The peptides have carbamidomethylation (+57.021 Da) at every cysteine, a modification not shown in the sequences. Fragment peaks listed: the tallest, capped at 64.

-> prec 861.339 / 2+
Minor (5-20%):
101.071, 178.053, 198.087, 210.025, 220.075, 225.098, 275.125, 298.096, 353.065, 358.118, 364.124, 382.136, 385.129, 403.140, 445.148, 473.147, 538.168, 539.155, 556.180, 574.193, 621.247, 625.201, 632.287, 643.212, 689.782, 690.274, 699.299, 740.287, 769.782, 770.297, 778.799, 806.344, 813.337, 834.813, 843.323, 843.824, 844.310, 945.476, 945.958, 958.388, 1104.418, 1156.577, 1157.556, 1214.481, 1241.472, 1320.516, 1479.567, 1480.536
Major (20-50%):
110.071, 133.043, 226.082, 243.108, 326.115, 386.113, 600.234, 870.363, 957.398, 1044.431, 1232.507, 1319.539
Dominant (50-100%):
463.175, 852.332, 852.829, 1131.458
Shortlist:
  QNCSTSSSGNVHHCF | near certain
Mods: only the fixed ones
Molecular formula: C67H100N24O26S2
Monoisotopic mass: 1720.6682 Da
Share of listed intensity explained: 67%
Cleavages seen: 13 of 14
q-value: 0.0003
Source protein: Peripheral myelin protein 22 (PMP22, Q01453)
Measured neutral mass: 1720.663 Da
Order not fixed by the main ion series: Q1-N2
Peak assignments:
  852.83 precursor-NH3++
  463.18 y3
  1131.46 y10
  386.11 b3-NH3
  1044.43 y9
  600.23 y4
  243.11 b2
  957.40 y8
  1319.54 y12
  1232.51 y11
  226.08 b2-NH3
  133.04 imm C(cam)
  326.12 y2
  870.36 y7
  110.07 imm H
  1479.57 y13
  689.78 b13-H2O++
  403.14 b3
  298.10 internal-HC
  740.29 y13++
  275.13 internal-HH
  225.10 b2-H2O
  813.34 y6
  621.25 b12-H2O++
  699.30 y5
  690.27 b13-NH3++
  385.13 b3-H2O
  101.07 a1
  473.15 b4-NH3
  778.80 b14++
  574.19 b5-NH3

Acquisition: organism=Homo sapiens. Experimental condition: material: prefrontal cortex, sarkosyl-insoluble filament extract; clinical group: FTLD-TDP type C; extract: sarkosyl-insoluble, chymotrypsin digest; fraction: 1. Protease for the digest: chymotrypsin. Recorded with HCD fragmentation (instrument: Q Exactive Plus).